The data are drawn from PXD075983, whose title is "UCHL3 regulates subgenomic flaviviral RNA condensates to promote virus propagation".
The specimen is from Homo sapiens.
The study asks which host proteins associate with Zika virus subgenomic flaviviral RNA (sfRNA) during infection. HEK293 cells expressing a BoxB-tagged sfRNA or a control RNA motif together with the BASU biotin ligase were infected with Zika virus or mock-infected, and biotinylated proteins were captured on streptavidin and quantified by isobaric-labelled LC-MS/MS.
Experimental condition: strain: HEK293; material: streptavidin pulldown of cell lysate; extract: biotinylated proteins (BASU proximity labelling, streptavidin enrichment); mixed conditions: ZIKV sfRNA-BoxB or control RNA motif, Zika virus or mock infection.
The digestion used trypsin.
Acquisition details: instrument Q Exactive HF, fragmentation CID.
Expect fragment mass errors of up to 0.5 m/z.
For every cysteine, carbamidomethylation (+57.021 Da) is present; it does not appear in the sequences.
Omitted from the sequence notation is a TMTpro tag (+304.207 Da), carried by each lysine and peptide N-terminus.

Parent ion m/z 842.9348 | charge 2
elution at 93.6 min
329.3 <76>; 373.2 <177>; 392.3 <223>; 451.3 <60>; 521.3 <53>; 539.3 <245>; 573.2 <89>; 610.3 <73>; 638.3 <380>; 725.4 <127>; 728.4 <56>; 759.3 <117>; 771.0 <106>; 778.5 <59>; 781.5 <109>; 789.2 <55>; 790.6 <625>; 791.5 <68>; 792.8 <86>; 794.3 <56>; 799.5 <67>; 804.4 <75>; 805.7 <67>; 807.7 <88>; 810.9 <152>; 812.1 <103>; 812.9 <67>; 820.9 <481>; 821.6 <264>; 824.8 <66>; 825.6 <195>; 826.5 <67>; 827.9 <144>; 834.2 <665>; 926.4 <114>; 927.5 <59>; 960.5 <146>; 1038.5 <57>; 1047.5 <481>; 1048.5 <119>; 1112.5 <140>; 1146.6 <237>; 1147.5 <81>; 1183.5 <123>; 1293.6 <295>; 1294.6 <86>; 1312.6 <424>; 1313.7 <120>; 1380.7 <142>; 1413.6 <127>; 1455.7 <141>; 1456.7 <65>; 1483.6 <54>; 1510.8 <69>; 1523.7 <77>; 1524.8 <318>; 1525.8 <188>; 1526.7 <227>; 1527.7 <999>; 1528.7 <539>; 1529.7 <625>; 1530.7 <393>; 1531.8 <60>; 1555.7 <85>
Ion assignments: 834.2 = parent-H2O++; 1047.5 = y9; 1312.6 = b9; 638.3 = b3; 1293.6 = y11; 539.3 = b2; 1146.6 = y10; 392.3 = b1; 373.2 = y3; 960.5 = y8; 1112.5 = b7; 725.4 = b4; 1413.6 = b10; 1183.5 = b8; 1313.7 = b9 iso1; 1048.5 = y9 iso1; 759.3 = y6; 926.4 = b6; 573.2 = y5; 1147.5 = y10 iso1; 610.3 = a3; 1510.8 = b11; 927.5 = b6 iso1; 521.3 = b2-H2O
Putative peptide: SFVSSNWAETPR (confidence 0.99)
Mods: only the fixed ones
Elemental formula: C69[13C]7H114N18[15N]2O23
Calculated mass: 1683.8541 Da
Source protein: RecQ-like DNA helicase BLM (BLM, P54132)
Position in protein: 499-510
Precursor neutral mass: 1683.855 Da